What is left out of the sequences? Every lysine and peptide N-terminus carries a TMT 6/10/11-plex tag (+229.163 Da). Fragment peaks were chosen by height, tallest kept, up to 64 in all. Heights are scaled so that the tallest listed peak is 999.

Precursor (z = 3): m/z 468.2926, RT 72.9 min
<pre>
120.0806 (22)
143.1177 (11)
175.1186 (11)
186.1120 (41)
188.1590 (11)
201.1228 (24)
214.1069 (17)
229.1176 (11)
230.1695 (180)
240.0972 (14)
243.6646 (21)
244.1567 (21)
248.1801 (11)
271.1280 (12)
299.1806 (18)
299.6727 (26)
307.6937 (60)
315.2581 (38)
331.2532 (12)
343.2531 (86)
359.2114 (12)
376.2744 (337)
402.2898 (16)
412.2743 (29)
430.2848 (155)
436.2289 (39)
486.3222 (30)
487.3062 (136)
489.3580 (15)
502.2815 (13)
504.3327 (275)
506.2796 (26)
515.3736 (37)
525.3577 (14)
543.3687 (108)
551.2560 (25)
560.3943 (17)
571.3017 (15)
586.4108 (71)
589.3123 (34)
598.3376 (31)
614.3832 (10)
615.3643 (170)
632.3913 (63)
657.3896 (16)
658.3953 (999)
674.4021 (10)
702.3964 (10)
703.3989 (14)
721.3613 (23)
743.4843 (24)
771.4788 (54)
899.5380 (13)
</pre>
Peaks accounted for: 376.2744 (y(1)); 504.3327 (y(2)); 632.3913 (y(3)); 343.2531 (b(1)); 430.2848 (b(2)); 543.3687 (b(3)); 658.3953 (b(4)); 771.4788 (b(5)); 899.5380 (b(6)); 486.3222 (y(2)-H2O); 244.1567 (y(2)-NH3++); 614.3832 (y(3)-H2O); 615.3643 (y(3)-NH3); 412.2743 (b(2)-H2O); 525.3577 (b(3)-H2O); 315.2581 (a(1)); 402.2898 (a(2)); 515.3736 (a(3)); 743.4843 (a(5)); 201.1228 (int. SL); 229.1176 (int. LD); 230.1695 (tag ion)
Best candidate: LSLDLQQK
Confidence: 50%
Lower-ranked matches: LSLDIQQK, 50%

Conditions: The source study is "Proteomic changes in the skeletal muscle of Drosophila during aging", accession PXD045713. Sample species: Drosophila melanogaster. Experimental condition: run type: fraction series; strain: w1118; material: thorax (skeletal muscle), male; mixed conditions: age 1 week and 8 weeks; fraction: 2. Proteolysis was carried out with trypsin. Run on Orbitrap Fusion, fragmented with HCD.